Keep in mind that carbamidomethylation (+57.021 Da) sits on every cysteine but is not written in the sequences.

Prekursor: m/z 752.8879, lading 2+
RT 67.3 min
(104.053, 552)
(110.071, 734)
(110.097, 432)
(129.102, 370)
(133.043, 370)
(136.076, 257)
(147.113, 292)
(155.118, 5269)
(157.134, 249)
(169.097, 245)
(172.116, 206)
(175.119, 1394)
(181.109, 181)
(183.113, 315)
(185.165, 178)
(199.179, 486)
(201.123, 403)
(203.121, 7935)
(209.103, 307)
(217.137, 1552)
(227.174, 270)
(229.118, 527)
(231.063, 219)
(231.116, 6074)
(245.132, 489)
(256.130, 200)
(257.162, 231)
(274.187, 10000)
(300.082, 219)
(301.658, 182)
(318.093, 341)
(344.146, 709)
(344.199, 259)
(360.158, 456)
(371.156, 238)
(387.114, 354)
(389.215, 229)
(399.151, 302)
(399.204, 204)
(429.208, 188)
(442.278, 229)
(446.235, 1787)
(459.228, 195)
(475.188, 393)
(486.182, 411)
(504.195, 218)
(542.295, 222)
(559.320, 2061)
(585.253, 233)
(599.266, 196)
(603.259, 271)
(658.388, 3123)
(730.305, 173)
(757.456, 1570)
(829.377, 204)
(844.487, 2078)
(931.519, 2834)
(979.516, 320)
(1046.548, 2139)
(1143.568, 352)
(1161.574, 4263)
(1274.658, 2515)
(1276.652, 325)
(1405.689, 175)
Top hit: VMIDDSSVVIGDVR
Confidence: very strong
Next best: n/a
PTMs: none | Chemical formula: C63H109N17O23S | Precursor error: +0.6 ppm | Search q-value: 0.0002 | Neutral mass: 1503.761 Da | Order not shown by the fragments: none
Peak labels: 104.053: immonium M; 175.119: y1; 201.123: ID-CO internal; 203.121: a2; 217.137: MI-CO internal; 229.118: ID internal; 231.063: DD internal; 231.116: b2; 245.132: MI internal; 257.162: y2-NH3; 274.187: y2; 300.082: DDS-H2O internal; 318.093: DDS internal; 344.146: IDD internal; 344.199: b3; 360.158: MID internal; 389.215: y3; 429.208: y4-NH3; 446.235: y4; 459.228: b4; 475.188: MIDD internal; 542.295: y5-NH3; 559.320: y5; 658.388: y6; 730.305: b7-H2O; 757.456: y7; 829.377: b8-H2O; 844.487: y8; 931.519: y9; 1046.548: y10; 1143.568: y11-H2O; 1161.574: y11; 1274.658: y12; 1405.689: y13

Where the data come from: Proteins were cut into peptides with trypsin. The fragmentation method was HCD, and the measurements were made on Q Exactive HF.